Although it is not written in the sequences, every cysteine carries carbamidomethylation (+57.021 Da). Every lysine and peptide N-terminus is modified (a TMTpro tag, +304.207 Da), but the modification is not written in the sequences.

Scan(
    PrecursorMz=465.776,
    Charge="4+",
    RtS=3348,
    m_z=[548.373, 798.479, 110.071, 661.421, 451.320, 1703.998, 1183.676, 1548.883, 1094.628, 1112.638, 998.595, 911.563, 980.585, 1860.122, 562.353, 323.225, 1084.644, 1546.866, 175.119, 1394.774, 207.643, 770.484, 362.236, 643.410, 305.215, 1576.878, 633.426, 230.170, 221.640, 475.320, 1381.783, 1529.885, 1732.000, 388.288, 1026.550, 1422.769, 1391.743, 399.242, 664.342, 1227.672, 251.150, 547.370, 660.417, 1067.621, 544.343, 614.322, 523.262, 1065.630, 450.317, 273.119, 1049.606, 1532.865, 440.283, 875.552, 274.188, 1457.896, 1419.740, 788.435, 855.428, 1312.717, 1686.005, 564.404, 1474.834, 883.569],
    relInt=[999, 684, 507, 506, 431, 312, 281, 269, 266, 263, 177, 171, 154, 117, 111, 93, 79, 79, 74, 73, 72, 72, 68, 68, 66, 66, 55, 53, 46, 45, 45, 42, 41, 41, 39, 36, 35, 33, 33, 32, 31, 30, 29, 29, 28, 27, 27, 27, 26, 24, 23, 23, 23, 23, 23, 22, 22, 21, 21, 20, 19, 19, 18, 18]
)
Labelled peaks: 451.32 [y1 +K], 548.37 [y2 +P], 362.24 [b1 +G], 475.32 [b2 +I], 562.35 [b3 +S], 661.42 [b4 +V], 798.48 [b5 +H], 911.56 [b6 +I], 998.60 [b7 +S], 1112.64 [b8 +N], 1183.68 [b9 +A], 1312.72 [b10 +E], 544.34 [b3-H2O], 643.41 [b4-H2O], 980.59 [b7-H2O], 1094.63 [b8-H2O], 633.43 [a4], 770.48 [a5], 883.57 [a6], 1084.64 [a8], 251.15 [int(HI)], 273.12 [int(SNA)], 110.07 [immonium H], 305.22 [whole tag]
Peptide candidates:
#1 GISVHISNAEPK (confidence 99%)
Modifications: only the fixed ones | Intensity explained: 71% | Cleavages seen: 11 of 11 | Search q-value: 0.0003 | Neutral mass: 1859.075 Da

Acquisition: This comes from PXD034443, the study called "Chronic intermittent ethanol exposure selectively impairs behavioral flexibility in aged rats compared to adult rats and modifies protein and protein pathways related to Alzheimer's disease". Biological source: Rattus norvegicus. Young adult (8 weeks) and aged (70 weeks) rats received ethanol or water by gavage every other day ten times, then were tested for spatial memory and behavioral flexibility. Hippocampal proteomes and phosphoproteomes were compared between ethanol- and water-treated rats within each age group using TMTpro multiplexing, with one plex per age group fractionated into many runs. Sample conditions: material: hippocampus; time: young adult (8 weeks old at start); tmt mix: ethanol gavage and water gavage rats; fraction: 6. Digestion: trypsin. MS instrument: Q Exactive HF.